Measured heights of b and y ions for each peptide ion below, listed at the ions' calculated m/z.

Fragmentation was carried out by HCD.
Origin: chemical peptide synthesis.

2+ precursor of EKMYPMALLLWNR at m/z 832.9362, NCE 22
175.1190,60 <y1>
258.1448,130 <b2>
389.1853,220 <b3>
475.2412,90 <y3>
552.2487,619 <b4>
588.3253,70 <y4>
638.8472,80 <y10++>
688.8589,50 <b11++>
701.4093,70 <y5>
814.4934,90 <y6>
964.4631,70 <b8>
1113.6238,999 <y9>
1276.6871,250 <y10>
1407.7275,260 <y11>

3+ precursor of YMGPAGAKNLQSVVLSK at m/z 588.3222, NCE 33
147.1128,180 <y1>
234.1448,490 <y2>
295.1111,230 <b2>
347.2289,380 <y3>
352.1326,80 <b3>
446.2973,220 <y4>
545.3657,60 <y5>
558.3428,40 <y10++>
593.8613,40 <y11++>
622.3721,170 <y12++>
632.3978,270 <y6>
657.8906,260 <y13++>
706.4170,290 <y14++>
734.9277,999 <y15++>
760.4564,140 <y7>
800.4480,170 <y16++>
873.5404,90 <y8>
890.4189,10 <b9>
987.5833,200 <y9>
1115.6783,100 <y10>
1186.7155,20 <y11>
1243.7368,40 <y12>
1314.7739,20 <y13>

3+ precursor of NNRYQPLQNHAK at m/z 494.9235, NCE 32
147.1128,110 <y1>
193.1008,10 <b3++>
218.1499,130 <y2>
229.0931,40 <b2>
274.6324,70 <b4++>
299.1588,20 <y5++>
338.6617,260 <b5++>
355.2088,250 <y3>
385.1942,280 <b3>
387.1881,180 <b6++>
404.2272,300 <y7++>
443.7301,30 <b7++>
469.2518,290 <y4>
507.7594,20 <b8++>
548.2576,549 <b4>
597.3104,699 <y5>
627.8387,60 <y10++>
668.8289,20 <b11++>
676.3162,989 <b5>
684.8602,130 <y11++>
710.3944,330 <y6>
807.4471,999 <y7>
886.4530,60 <b7>
1014.5115,30 <b8>
1128.5544,30 <b9>

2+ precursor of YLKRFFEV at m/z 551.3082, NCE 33
118.0863,120 <y1>
247.1288,20 <y2>
277.1547,80 <b2>
394.1973,20 <y3>
413.2345,60 <y6++>
428.2474,50 <b6++>
469.7766,190 <y7++>
492.7687,150 <b7++>
561.3508,80 <b4>
697.3668,160 <y5>
825.4617,999 <y6>
855.4875,180 <b6>
938.5458,360 <y7>
984.5302,160 <b7>

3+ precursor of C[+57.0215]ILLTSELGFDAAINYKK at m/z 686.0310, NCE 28
147.1128,100 <y1>
274.1220,579 <b2>
275.2078,60 <y2>
387.2061,330 <b3>
404.2398,20 <y7++>
438.2711,60 <y3>
461.7533,20 <y8++>
500.2901,60 <b4>
535.2875,80 <y9++>
552.3140,140 <y4>
563.7982,100 <y10++>
601.3378,60 <b5>
620.3402,160 <y11++>
665.3981,110 <y5>
684.8615,20 <y12++>
728.3776,200 <y13++>
736.4352,130 <y6>
778.9014,519 <y14++>
807.4723,190 <y7>
817.4124,110 <b7>
835.4434,480 <y15++>
891.9855,999 <y16++>
922.4993,210 <y8>
930.4965,30 <b8>
987.5179,30 <b9>
1069.5676,120 <y9>
1126.5891,400 <y10>
1239.6732,80 <y11>

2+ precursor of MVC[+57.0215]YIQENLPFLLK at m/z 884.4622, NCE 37
147.1128,170 <y1>
231.1162,350 <b2>
260.1969,240 <y2>
373.2809,220 <y3>
391.1468,739 <b3>
520.3494,70 <y4>
554.2101,90 <b4>
617.4021,999 <y5>
667.2942,20 <b5>
730.4861,120 <y6>
844.5291,110 <y7>
973.5717,130 <y8>
1101.6302,130 <y9>
1214.7144,110 <y10>
1377.7777,40 <y11>

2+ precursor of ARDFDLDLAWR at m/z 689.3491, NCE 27
545.3195,999 <y4>
605.2678,666 <b5>
773.4304,666 <y6>
833.3788,666 <b7>